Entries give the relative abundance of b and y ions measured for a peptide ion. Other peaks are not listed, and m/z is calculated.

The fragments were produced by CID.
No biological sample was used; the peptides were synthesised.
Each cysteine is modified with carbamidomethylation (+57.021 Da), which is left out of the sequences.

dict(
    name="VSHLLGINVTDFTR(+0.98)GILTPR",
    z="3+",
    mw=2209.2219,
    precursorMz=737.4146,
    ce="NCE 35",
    mass_to_charge=[272.172,328.708,373.219,437.251,457.775,486.303,517.803,531.309,550.335,575.317,599.388,607.356,639.346,648.851,656.409,688.880,699.375,720.440,777.917,806.428,813.494,830.954,834.483,862.970,887.497,914.542,919.512,933.552,970.036,1034.599,1061.610,1149.626,1176.637,1296.695],
    h=[23,7,60,1,2,23,1,2,4,2,5,1,2,2,20,1,5,6,8,6,7,4,2,26,2,5,100,2,58,2,1,3,1,1],
    ann=["y2","y6 2+","y3","b4","y8 2+","y4","b10 2+","y9 2+","b5","b11 2+","y5","b6","y11 2+","b12 2+","y6","y12 2+","b13 2+","b7","b14 2+","b15 2+","y7","y15 2+","b8","b16 2+","y16 2+","y8","b17 2+","b9","b18 2+","b10","y9","b11","y10","b12"]
)

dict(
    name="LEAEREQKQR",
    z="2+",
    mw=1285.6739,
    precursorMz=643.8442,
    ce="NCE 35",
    mass_to_charge=[243.134,303.178,422.741,431.272,487.262,492.759,522.781,556.788,559.331,587.302,599.315,688.374,728.357,856.416,984.511,1112.569],
    h=[3,3,40,3,3,4,100,7,12,8,8,11,10,4,11,15],
    ann=["b2","y2","y6 2+","y3","y7 2+","b8 2+","y8 2+","b9 2+","y4","y9 2+","b5","y5","b6","b7","b8","b9"]
)

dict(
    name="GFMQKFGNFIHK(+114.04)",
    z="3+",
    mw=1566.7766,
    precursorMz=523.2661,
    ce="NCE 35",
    mass_to_charge=[205.097,261.156,329.687,336.138,398.215,415.219,455.716,464.196,488.754,511.299,552.801,616.830,654.321,658.367,682.351,755.885],
    h=[7,2,1,2,2,1,27,2,2,7,6,20,6,2,100,1],
    ann=["b2","y1","y4 2+","b3","y2","y6 2+","b8 2+","b4","y7 2+","y3","y8 2+","y9 2+","b11 2+","y4","y10 2+","y11 2+"]
)

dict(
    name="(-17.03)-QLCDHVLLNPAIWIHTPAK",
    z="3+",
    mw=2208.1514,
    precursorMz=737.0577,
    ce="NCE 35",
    mass_to_charge=[315.203,333.700,385.154,416.250,425.200,426.740,481.742,483.282,518.801,538.763,553.309,567.327,587.290,622.808,624.348,637.240,666.393,679.350,680.890,772.390,786.967,828.932,849.392,852.473,855.496,897.461,913.010,947.985,962.476,965.557,996.512,1032.030,1036.594,1049.567,1076.519,1133.647,1244.609,1247.690,1357.693,1360.774,1543.773,1656.857],
    h=[14,2,2,20,2,7,7,13,1,15,23,20,41,27,11,23,34,13,8,19,9,3,40,96,9,27,2,26,31,55,1,14,6,1,100,15,25,3,20,2,2,3],
    ann=["y3","y6 2+","b3","y4","b7 2+","y7 2+","b8 2+","y8 2+","y9 2+","b9 2+","y5","y10 2+","b10 2+","b11 2+","y11 2+","b5","y6","b12 2+","y12 2+","b13 2+","y14 2+","b14 2+","b7","y7","y15 2+","b15 2+","y16 2+","b16 2+","b8","y8","b17 2+","b18 2+","y9","y18 2+","b9","y10","b11","y11","b12","y12","b13","b14"]
)

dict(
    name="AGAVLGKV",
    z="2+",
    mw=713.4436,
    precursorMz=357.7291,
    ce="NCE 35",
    mass_to_charge=[118.086,129.066,200.103,246.181,258.181,293.700,299.171,303.203,412.255,416.287,469.277,515.355,586.392,597.372,643.414],
    h=[9,10,17,3,1,10,73,78,66,100,4,30,17,40,5],
    ann=["y1","b2","b3","y2","y5 2+","y6 2+","b4","y3","b5","y4","b6","y5","y6","b7","y7"]
)